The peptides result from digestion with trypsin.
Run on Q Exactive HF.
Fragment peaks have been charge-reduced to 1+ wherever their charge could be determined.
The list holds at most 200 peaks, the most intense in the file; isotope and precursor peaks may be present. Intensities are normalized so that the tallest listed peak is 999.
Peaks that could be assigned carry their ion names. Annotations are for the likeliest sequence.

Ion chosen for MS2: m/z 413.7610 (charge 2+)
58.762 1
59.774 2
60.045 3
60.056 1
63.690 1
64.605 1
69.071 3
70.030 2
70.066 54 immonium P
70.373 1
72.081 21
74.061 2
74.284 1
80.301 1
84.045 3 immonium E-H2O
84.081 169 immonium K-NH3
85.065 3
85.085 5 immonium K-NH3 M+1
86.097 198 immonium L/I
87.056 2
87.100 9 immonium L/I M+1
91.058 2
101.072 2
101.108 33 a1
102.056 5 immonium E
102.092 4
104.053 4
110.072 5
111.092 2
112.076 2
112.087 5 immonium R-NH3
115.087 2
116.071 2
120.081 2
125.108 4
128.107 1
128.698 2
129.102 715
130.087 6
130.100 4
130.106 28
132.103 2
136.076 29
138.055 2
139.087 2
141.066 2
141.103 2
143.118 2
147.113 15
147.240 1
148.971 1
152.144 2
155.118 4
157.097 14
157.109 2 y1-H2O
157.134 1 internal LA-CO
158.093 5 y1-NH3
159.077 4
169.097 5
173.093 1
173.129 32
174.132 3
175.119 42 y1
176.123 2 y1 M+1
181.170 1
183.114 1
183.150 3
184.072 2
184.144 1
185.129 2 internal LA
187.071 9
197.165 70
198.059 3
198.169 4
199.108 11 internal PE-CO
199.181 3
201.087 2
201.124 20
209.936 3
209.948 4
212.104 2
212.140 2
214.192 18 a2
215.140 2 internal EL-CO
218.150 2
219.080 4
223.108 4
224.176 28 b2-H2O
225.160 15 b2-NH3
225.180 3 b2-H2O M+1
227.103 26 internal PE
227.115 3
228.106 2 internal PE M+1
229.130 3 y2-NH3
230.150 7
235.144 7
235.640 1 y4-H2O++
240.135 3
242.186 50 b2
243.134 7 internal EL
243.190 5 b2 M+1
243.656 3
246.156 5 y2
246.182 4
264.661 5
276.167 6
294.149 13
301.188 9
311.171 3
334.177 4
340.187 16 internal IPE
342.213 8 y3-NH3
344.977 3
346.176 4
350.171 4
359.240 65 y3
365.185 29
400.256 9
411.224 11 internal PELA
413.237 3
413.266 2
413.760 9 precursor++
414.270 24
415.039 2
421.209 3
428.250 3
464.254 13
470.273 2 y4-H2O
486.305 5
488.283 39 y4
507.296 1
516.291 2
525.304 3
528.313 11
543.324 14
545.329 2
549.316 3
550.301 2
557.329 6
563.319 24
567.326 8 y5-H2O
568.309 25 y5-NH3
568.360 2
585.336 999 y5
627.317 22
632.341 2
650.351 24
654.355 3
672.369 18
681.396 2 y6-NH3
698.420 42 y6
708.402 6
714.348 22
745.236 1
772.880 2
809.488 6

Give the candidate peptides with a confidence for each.
1) KIPELAR - very strong

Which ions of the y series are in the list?
y1, y2, y3, y4, y5 and y6.